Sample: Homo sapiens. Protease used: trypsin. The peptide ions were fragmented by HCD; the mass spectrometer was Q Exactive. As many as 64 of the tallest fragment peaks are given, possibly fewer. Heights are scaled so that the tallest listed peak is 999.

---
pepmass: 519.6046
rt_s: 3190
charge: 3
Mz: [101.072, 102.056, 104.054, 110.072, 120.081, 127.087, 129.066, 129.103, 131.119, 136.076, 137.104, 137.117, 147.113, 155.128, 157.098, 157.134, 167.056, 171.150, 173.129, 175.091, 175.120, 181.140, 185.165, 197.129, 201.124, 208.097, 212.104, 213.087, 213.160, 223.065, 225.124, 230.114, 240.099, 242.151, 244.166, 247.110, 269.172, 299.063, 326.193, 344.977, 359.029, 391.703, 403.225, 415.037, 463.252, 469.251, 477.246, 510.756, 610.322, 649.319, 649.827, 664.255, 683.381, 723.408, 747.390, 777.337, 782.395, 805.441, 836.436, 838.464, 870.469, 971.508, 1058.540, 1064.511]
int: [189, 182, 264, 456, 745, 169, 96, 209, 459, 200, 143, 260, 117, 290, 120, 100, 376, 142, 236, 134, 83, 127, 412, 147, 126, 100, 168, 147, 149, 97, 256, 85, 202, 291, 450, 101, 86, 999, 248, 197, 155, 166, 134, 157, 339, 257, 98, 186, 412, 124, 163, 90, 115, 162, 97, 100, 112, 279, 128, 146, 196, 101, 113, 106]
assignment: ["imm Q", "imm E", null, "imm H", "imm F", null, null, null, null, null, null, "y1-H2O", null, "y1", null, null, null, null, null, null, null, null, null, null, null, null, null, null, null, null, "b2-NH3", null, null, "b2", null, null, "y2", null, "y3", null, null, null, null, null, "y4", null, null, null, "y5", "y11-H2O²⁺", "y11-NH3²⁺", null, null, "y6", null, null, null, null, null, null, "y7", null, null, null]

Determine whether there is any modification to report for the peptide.
Yes, the peptide is modified: a heavy SILAC label on K13.

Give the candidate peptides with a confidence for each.
LQQESTFLFHGNK(+8.01)
Chance of being right: 0.99

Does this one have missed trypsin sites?
Zero missed sites.